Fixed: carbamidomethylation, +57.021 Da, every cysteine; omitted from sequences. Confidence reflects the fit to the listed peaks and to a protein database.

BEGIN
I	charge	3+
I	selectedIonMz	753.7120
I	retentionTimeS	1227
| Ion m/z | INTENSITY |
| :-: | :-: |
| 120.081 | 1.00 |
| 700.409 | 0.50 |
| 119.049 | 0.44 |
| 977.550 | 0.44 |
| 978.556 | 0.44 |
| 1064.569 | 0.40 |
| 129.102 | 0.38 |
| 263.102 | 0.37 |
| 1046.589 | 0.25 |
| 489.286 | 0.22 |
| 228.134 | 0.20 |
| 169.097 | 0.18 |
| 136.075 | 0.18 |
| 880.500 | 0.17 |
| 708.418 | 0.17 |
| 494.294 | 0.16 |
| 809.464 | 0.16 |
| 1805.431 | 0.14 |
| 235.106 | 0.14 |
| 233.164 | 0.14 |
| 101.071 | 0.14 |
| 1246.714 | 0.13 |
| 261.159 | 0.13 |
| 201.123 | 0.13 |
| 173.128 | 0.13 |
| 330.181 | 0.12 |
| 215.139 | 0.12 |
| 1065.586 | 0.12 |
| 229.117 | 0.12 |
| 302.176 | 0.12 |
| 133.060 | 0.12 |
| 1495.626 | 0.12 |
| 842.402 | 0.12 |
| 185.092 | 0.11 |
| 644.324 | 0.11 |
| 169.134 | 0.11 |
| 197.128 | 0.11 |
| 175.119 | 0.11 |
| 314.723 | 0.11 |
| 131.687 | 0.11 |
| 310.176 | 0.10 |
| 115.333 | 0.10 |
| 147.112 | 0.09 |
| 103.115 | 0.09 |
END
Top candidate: FDSSDTNSIVQSPATITSIFK with an M+1 precursor
Reliability: 90%
Elemental formula: C99H156N24O36 | Calculated mass: 2257.1114 Da | Intensity explained: 51% | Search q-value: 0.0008 | Protein: Poly [ADP-ribose] polymerase (DDB_G0286613, Q54LJ4) | Residues: 1218-1238 | Observed mass: 2258.114 Da (M+1 peak) | Residues the ladder does not order: F1-D2, S3-Q11, I16-T17, S18-F20
Peak labels:
101.071	immonium Q
120.081	immonium F
129.102	y1-H2O+
147.112	y1+
235.106	a2+
263.102	b2+
489.286	y9++
494.294	y4+
708.418	y6+
809.464	y7+
880.500	y8+
977.550	y9+
978.556	y9+ M+1
1046.589	y10-H2O+
1064.569	y10+

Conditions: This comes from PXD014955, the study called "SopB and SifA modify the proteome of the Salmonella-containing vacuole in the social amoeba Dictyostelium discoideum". The study covers Dictyostelium discoideum and Salmonella enterica subsp. enterica serovar Typhimurium str. 14028S. Sample details: fraction: gel slice 2. Enzymatic digestion was performed using trypsin. The instrument in this experiment was Q Exactive; ions were fragmented by HCD.